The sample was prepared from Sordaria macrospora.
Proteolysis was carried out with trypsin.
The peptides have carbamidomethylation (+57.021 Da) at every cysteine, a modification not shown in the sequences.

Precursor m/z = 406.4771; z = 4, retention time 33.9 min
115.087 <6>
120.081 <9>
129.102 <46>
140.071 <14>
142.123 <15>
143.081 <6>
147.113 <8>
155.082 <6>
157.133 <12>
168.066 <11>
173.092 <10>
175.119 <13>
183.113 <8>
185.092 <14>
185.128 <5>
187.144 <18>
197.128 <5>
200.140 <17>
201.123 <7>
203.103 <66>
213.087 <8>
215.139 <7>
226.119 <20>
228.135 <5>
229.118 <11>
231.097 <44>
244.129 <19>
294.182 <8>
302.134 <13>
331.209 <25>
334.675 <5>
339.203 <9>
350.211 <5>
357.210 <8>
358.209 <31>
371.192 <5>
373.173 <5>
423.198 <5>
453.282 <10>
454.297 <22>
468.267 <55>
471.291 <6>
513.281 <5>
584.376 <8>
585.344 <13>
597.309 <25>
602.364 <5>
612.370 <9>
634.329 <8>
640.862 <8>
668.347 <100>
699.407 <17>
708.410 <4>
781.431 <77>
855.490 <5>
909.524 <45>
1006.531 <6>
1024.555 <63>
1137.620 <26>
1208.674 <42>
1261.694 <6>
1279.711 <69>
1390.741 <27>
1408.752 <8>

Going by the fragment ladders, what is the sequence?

The precursor is at m/z 406.4771, its charge is 4+, and its neutral mass is 1621.879 Da.

y series, C-terminal end first, starting from the mass of water plus a proton (19.018):
y1 175.119: +156.101 = R
y ion 331.209: +156.090 = a gap that could be R, or G + V
y ion 468.267: +137.058 = H
y ion 597.309: +129.042 = E
y ion 668.347: +71.038 = A
y ion 781.431: +113.084 = L/I
y ion 909.524: +128.093 = K
y ion 1024.555: +115.031 = D
y ion 1208.674: +184.119 = a gap that could be A + L/I
y ion 1279.711: +71.037 = A
y ion 1408.752: +129.041 = E
From the last y ion to the intact peptide (MH+): 214.13 = a gap that could be L/I + T

Putting the steps together: <gap 214.13>EA<gap 184.119>DKLAEH<gap 156.090>R. This is not a full sequence. I and L are not distinguished.

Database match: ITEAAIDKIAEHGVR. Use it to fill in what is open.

The gap of 214.13 is IT, calculated 214.132.
The gap of 184.119 is AI, calculated 184.121.
The gap of 156.090 is GV, calculated 156.090.
Whole peptide: calculated 1621.879 Da, measured 1621.879.

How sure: near certain, 99%
Matched peaks: y(1) at 175.119; y(3) at 331.209; y(4) at 468.267; y(5) at 597.309; y(6) at 668.347; y(6)(2+) at 334.675; y(7) at 781.431; y(8) at 909.524; y(9) at 1024.555; y(11) at 1208.674; y(12) at 1279.711; y(13) at 1408.752; b(2) at 215.139; y(12)-18 at 1261.694; y(13)-18 at 1390.741; b(2)-18 at 197.128; a(2) at 187.144; int. AA-28 at 115.087; int. AA at 143.081; int. AI-28 at 157.133; int. AI at 185.128; int. TE-28 at 203.103; int. TE-18 at 213.087; int. TE at 231.097; int. DK at 244.129; int. TEA at 302.134; int. IDK at 357.210; int. AAID at 371.192; int. TEAA at 373.173; int. EHGV at 423.198
Probably co-isolated: IDIIPNK/2 at m/z 406.75, with y(1) at 147.113; b(2) at 229.118; y(3) at 358.209; y(4) at 471.291; y(5) at 584.376; y(6) at 699.407